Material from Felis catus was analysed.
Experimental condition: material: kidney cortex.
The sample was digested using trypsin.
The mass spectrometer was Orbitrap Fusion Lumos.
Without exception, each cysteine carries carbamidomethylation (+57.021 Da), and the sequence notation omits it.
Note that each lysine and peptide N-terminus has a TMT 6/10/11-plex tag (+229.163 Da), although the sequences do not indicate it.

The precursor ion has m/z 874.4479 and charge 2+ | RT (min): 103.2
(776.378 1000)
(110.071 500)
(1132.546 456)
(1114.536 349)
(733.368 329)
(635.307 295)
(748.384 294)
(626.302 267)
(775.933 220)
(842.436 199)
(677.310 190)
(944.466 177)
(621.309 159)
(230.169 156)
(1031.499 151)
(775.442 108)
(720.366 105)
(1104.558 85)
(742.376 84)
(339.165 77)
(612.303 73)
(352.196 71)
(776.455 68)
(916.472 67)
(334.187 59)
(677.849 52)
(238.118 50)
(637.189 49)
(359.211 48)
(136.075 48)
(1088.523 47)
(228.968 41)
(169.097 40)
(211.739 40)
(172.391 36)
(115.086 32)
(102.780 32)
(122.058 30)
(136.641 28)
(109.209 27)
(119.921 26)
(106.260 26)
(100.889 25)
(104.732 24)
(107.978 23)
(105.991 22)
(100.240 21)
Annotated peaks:
110.071 → immonium H
169.097 → internal PA
230.169 → intact tag
334.187 → internal THL-H2O
352.196 → internal THL
359.211 → b1
626.302 → b10-H2O++
635.307 → b10++
677.310 → b4
733.368 → b12-H2O++
742.376 → b12++
748.384 → a5
776.378 → b5
916.472 → a7
944.466 → b7
1031.499 → b8
1104.558 → a9
1114.536 → b9-H2O
1132.546 → b9
Best candidate: ETCGVPASTHLTFV (very high, 99%)
Molecular formula: C74[13C]4H123N18[15N]O24S
Calculated monoisotopic mass: 1746.8814 Da
Mass error: -0.1 ppm
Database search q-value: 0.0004
Protein match: Acyltransferase (MOGAT3, A0ABI7W8V4)
Organism: Felis catus
Precursor neutral mass: 1746.881 Da